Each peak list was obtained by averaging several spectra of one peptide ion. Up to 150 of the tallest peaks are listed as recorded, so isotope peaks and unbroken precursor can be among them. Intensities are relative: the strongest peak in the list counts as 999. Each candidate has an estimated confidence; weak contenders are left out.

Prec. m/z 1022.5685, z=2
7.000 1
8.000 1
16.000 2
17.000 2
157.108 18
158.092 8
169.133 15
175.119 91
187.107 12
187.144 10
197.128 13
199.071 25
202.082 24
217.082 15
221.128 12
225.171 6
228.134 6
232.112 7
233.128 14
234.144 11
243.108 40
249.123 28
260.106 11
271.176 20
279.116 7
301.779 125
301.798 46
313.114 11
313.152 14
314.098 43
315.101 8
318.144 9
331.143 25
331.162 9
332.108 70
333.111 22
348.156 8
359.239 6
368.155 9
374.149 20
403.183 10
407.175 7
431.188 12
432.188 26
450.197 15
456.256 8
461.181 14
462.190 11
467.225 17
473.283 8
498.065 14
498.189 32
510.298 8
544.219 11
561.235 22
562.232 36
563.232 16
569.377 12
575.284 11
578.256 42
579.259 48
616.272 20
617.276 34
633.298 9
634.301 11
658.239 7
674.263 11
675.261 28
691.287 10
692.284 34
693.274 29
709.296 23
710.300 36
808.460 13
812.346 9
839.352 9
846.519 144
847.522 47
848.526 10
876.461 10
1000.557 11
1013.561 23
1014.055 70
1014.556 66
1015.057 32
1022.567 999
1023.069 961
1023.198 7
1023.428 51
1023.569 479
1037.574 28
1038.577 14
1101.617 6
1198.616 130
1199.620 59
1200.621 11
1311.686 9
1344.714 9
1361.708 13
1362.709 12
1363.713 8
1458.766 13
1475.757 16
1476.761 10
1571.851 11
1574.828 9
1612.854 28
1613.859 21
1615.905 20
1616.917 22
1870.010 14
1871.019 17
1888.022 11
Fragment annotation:
y1: 175.119
y3: 359.239
y4: 473.283
y7: 846.519
y13: 1361.708
y15: 1475.757
y16: 1574.828
y19: 1888.022
b5: 569.377
b13: 1198.616
b14: 1311.686
b15: 1458.766
b16: 1571.851
b19: 1870.010
y1-H2O: 157.108
y1-NH3: 158.092
y2-NH3: 271.176
y4-NH3: 456.256
precursor-H2O++: 1013.561
precursor-NH3++: 1014.055
precursor++: 1022.567
int. GGQ: 243.108
y7 isotope: 847.522
y7 2nd isotope: 848.526
precursor-NH3++ isotope: 1014.556
precursor-NH3++ 2nd isotope: 1015.057
precursor++ isotope: 1023.069
precursor++ 2nd isotope: 1023.569
b13 isotope: 1199.620
b13 2nd isotope: 1200.621
y13 isotope: 1362.709
y13 2nd isotope: 1363.713
y15 isotope: 1476.761
b19 isotope: 1871.019
Assignment: RITVVGGGQSGADLFLNALR, probability 0.99
Molecular formula: C89H150N28O27
Calculated monoisotopic mass: 2043.1225 Da
Residues whose order the peaks leave open: I2-V4, G8-D13, A18-L19

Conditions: The sample under study is from Escherichia coli. The technique used to fragment the peptides was HCD.